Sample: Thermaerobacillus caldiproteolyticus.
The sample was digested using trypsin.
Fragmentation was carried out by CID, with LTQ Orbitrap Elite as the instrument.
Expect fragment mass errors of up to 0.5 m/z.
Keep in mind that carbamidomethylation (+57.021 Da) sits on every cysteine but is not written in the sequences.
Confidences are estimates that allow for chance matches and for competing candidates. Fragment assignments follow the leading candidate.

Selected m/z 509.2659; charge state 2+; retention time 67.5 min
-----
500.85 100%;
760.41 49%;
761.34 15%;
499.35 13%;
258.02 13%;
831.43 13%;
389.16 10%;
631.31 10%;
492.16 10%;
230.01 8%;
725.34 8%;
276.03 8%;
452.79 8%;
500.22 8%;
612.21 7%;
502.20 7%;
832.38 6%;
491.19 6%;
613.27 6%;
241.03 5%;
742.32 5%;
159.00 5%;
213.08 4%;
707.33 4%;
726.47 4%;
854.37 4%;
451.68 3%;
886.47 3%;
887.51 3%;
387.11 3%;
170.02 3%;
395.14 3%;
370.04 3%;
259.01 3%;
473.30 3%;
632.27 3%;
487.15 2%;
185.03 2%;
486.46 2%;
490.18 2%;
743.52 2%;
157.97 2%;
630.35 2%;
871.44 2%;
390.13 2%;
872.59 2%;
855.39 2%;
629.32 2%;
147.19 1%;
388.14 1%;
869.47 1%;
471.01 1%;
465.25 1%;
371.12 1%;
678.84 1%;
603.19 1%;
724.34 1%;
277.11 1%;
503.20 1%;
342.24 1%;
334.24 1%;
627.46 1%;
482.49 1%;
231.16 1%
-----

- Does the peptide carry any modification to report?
  No, none to report.

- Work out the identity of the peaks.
  y2 = 276.03 | y3 = 389.16 | y4 = 502.20 | y5 = 631.31 | y6 = 760.41 | y7 = 831.43 | b2 = 258.02 | b3 = 387.11 | a2 = 230.01 | y3 13C = 390.13 | y4 13C = 503.20 | y5 13C = 632.27 | y6 13C = 761.34 | y7 13C = 832.38

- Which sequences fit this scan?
  WAEEILEK, very strong, 99%

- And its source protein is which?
  1,4-dihydroxy-2-naphthoyl-CoA synthase (menB, A0A7V9Z4J4), residues 204 to 211.

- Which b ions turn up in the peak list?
  b2 and b3.

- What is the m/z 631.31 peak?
  Peak m/z 631.31 -> y5: the last 5 residues (EILEK), charge 1+.